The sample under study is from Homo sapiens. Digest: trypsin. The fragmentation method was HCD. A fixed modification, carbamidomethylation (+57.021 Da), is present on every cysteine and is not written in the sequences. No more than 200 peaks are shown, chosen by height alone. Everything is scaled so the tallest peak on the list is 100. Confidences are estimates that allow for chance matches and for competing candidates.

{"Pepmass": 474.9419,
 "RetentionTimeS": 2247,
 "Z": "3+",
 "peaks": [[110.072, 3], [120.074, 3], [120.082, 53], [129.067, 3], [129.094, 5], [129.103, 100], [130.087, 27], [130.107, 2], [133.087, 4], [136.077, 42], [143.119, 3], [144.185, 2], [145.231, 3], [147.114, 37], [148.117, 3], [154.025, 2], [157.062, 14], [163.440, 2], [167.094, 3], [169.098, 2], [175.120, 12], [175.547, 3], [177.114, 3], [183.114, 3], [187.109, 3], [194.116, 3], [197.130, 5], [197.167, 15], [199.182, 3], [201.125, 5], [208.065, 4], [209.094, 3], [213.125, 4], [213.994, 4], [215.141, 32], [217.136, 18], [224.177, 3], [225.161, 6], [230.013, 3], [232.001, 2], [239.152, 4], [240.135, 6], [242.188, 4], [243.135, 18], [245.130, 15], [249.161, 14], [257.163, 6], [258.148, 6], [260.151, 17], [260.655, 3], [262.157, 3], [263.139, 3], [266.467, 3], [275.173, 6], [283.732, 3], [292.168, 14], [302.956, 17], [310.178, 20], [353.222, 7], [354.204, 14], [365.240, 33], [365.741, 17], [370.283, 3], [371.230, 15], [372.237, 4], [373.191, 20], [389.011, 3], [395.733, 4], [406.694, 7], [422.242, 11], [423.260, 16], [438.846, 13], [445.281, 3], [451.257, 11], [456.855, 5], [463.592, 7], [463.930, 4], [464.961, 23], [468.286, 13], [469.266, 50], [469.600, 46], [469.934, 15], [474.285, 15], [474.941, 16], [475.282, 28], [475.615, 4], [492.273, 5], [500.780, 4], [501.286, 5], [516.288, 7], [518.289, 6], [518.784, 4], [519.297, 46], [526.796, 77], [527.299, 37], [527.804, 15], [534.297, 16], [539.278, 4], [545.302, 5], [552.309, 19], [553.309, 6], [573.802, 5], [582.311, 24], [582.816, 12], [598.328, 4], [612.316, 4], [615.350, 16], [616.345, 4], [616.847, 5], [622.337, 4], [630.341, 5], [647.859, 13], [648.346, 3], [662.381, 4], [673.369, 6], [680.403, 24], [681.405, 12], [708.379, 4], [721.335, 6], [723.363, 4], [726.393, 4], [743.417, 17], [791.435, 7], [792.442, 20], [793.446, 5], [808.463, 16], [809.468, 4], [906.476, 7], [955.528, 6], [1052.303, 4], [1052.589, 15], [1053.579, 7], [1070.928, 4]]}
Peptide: KLEPFQKELYK, probability 0.99
PTMs: none; Elemental formula: C68H107N15O18; Monoisotopic mass: 1421.7919 Da; Precursor error: +8.4 ppm; Protein: Zinc finger protein 483 (ZNF483, Q8TF39); Species: Homo sapiens
Ions assigned:
m/z 129.103: y_1-H2O
m/z 526.796: y_8^2
m/z 120.082: Imm-F
m/z 469.266: p-NH3^3
m/z 469.600: p-NH3^3 M+1
m/z 136.077: Imm-Y
m/z 527.299: y_8^2 M+1
m/z 147.114: y_1
m/z 215.141: int(LE-CO)
m/z 130.087: y_1-NH3
m/z 582.311: y_9-H2O^2
m/z 680.403: y_5
m/z 373.191: int(PFQ)
m/z 310.178: y_2
m/z 552.309: y_4
m/z 243.135: int(LE)
m/z 217.136: int(PF-CO)
m/z 743.417: b_6
m/z 423.260: y_3
m/z 808.463: y_6
m/z 615.350: b_5
m/z 534.297: y_4-H2O
m/z 474.941: p^3
m/z 469.934: p-NH3^3 M+2
m/z 1052.589: y_8
m/z 371.230: b_3
m/z 527.804: y_8^2 M+2
m/z 245.130: int(PF)
m/z 354.204: b_3-NH3
m/z 292.168: y_2-H2O
m/z 647.859: y_10^2
m/z 468.286: b_4
m/z 582.816: y_9-H2O^2 M+1
m/z 681.405: y_5 M+1
m/z 451.257: b_4-NH3
m/z 791.435: y_6-NH3
m/z 353.222: b_3-H2O
m/z 257.163: int(QK)
m/z 225.161: b_2-NH3
m/z 258.148: int(KE)
m/z 518.289: y_8-NH3^2
m/z 955.528: y_7
m/z 240.135: int(KE-H2O)
m/z 553.309: y_4 M+1
m/z 492.273: b_8-NH3^2
m/z 501.286: int(PFQK)
m/z 630.341: b_10-NH3^2
m/z 809.468: y_6 M+1
m/z 726.393: b_6-NH3
m/z 598.328: b_5-NH3
m/z 242.188: b_2
m/z 500.780: b_8^2
m/z 372.237: b_3 M+1
m/z 395.733: y_6-H2O^2
m/z 224.177: b_2-H2O
m/z 177.114: b_3-H2O^2
m/z 148.117: y_1 M+1
m/z 130.107: y_1-H2O M+1